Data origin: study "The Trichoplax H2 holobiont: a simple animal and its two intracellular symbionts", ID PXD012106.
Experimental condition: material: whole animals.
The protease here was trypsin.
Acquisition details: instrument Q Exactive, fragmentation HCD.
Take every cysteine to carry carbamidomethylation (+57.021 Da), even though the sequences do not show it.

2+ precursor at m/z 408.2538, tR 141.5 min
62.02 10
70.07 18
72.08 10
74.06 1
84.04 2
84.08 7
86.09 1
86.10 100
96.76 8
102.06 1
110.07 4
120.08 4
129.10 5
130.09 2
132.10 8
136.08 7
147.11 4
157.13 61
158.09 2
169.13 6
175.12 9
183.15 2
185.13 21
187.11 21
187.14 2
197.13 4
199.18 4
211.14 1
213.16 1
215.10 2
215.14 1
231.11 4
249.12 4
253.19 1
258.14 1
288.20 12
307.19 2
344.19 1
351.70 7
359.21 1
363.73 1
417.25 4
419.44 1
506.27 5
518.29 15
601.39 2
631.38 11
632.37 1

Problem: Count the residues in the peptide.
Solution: A total of 7 residues.

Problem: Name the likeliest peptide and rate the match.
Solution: {"ALLTELR": "98%"}

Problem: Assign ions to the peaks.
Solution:
T immonium 74.06
E-H2O immonium 84.04
L/I immonium 86.10
E immonium 102.06
a2 157.13
y1-NH3 158.09
y1 175.12
b2 185.13
int LT-CO 187.14
int LT-H2O 197.13
int LT 215.14
y2 288.20
y5-H2O++ 307.19
y6-H2O++ 363.73
y3 417.25
y4 518.29
y5 631.38

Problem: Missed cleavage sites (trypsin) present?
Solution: No missed cleavages.

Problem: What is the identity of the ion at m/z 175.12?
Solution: m/z 175.12 is due to y1, that is, the last residue (R), charge 1+.

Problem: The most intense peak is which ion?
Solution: That peak, m/z 86.10, is L/I immonium: the immonium ion of leucine or isoleucine.

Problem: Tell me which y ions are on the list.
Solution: y1, y2, y3, y4 and y5.